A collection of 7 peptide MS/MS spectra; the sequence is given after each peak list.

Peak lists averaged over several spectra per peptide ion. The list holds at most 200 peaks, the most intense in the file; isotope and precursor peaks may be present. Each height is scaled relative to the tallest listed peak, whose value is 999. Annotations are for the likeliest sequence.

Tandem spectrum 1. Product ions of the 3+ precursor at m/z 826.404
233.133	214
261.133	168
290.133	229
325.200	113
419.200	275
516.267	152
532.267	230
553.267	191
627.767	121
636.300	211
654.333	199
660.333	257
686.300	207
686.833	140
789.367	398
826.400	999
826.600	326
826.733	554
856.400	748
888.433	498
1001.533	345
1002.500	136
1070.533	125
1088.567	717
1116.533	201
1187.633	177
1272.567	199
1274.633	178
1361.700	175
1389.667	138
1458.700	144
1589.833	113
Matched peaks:
419.200: y3 +EDR
532.267: y4 +L
660.333: y5 +Q
789.367: y6 +E
888.433: y7 +V
1001.533: y8 +L
1088.567: y9 +S
1187.633: y10 +V
1274.633: y11 +S
1361.700: y12 +S
553.267: b5
654.333: b6 +T
856.400: b8 +MA
1116.533: b10 +PY
1389.667: b13 +SSV
1589.833: b15 +SL
1070.533: y9-H2O
636.300: b6-H2O
1272.567: b12-H2O
686.300: b13-H2O^2
686.833: b13-NH3^2
1458.700: b14-H2O
826.400: precursor^3
826.733: precursor^3 13C
Interpretation: HSQSLTMAPYSSVSLVEQLEDR 99%

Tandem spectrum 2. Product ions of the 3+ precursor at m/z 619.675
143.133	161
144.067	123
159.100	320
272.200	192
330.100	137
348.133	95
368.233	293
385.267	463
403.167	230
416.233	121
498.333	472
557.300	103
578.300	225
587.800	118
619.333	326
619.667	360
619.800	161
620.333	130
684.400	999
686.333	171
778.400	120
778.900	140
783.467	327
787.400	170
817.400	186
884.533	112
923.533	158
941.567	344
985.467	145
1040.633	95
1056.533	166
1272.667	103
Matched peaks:
385.267: y3 +PLR
498.333: y4 +I
684.400: y5 +W
783.467: y6 +V
884.533: y7 +T
941.567: y8 +G
1040.633: y9 +V
1272.667: y11 +TM
787.400: y13^2 +WD
686.333: b6
817.400: b7 +M
368.233: y3-NH3
923.533: y8-H2O
778.400: y13-H2O^2
778.900: y13-NH3^2
1056.533: b10-H2O
619.667: precursor^3
Interpretation: GLIWDTMVGTVWIPLR 99%

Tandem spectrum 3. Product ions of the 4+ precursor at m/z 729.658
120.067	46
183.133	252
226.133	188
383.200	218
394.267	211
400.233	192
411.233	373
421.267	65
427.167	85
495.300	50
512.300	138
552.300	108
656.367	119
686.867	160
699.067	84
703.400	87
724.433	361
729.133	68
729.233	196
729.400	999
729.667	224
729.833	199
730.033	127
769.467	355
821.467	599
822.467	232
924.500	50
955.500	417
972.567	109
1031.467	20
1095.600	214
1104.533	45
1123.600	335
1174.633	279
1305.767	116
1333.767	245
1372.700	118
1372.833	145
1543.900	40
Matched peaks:
400.233: y3 +PQR
724.433: y7
821.467: y8 +P
411.233: y8^2
1174.633: y11 +PQQ
1372.700: y13 +PT
686.867: y13^2
512.300: b4
656.367: b6 +GS
769.467: b7 +L
955.500: b9 +GE
1123.600: b11 +PA
1333.767: b13 +PL
1543.900: b15 +PL
383.200: y3-NH3
972.567: y19-NH3^2
183.133: b3-H2O^2
495.300: b4-NH3
552.300: b5-NH3
1095.600: a11
1305.767: a13
729.667: precursor^4
822.467: y8 13C
Interpretation: RLLEGSLGEPAPLPLPTPQQPPAGVPQR 90%

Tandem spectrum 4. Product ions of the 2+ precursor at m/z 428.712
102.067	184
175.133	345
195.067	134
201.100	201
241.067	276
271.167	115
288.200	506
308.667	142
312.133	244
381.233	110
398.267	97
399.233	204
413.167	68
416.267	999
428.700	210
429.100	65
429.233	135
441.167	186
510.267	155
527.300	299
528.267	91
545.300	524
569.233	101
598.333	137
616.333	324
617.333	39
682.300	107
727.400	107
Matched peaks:
288.200: y2 +LR
416.267: y3 +Q
545.300: y4 +E
616.333: y5 +A
308.667: y5^2
441.167: b4
569.233: b5 +Q
682.300: b6 +L
271.167: y2-NH3
399.233: y3-NH3
527.300: y4-H2O
528.267: y4-NH3
598.333: y5-H2O
727.400: y6-H2O
413.167: a4
617.333: y5 13C
Interpretation: Q(pyro)EAEQLR 99%

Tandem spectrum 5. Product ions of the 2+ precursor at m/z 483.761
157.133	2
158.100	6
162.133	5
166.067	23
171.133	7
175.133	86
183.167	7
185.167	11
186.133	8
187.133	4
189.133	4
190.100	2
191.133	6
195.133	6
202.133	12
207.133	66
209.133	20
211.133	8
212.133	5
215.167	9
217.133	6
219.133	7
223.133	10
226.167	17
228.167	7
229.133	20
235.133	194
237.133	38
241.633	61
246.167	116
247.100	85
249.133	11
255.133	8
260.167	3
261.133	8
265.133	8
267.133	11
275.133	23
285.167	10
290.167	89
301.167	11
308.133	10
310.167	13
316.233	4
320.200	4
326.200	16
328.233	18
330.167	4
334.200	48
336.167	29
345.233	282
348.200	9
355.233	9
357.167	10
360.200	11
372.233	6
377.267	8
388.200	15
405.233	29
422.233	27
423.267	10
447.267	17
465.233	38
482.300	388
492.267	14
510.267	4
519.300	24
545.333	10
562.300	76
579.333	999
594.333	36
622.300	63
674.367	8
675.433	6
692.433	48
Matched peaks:
246.167: y2 +AR
345.233: y3 +V
579.333: y5 +PH
290.167: y5^2
692.433: y6 +L
388.200: b3 +Q(pyro)YL
622.300: b5 +PH
158.100: y1-NH3
229.133: y2-NH3
562.300: y5-NH3
247.100: a2
360.200: a3
237.133: int HV
405.233: int PHVA
Interpretation: Q(pyro)YLPHVAR 90%

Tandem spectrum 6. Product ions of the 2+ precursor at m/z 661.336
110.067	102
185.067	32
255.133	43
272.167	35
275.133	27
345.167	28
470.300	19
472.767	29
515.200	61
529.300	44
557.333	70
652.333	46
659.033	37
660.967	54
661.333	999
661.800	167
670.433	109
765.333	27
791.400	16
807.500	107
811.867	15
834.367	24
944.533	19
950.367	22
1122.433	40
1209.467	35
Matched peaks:
272.167: y2 +PR
470.300: y4 +VV
557.333: y5 +S
670.433: y6 +L
807.500: y7 +H
944.533: y8 +H
472.767: y8^2
515.200: b4
765.333: b6 +HL
255.133: y2-NH3
834.367: b7-H2O
652.333: precursor-H2O^2
661.333: precursor^2
Interpretation: DDFHHLSVVPR 99%

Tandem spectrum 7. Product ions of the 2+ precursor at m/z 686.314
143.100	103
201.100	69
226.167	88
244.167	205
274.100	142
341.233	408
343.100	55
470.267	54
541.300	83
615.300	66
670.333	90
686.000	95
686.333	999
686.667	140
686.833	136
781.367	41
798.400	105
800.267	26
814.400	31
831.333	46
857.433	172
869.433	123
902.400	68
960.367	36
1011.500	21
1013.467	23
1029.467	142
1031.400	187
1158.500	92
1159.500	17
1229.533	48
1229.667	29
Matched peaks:
244.167: y2 +PK
470.267: y4 +EP
541.300: y5 +A
670.333: y6 +E
798.400: y7 +Q
869.433: y8 +A
1029.467: y9 +C(cam)
1158.500: y10 +E
1229.533: y11 +A
615.300: y11^2
831.333: b8
902.400: b9 +A
1031.400: b10 +E
781.367: y7-NH3
1159.500: y10 13C
Interpretation: AAAEC(cam)AQEAEPPK 99%

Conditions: Species: Rattus norvegicus. Fragmentation technique: CID.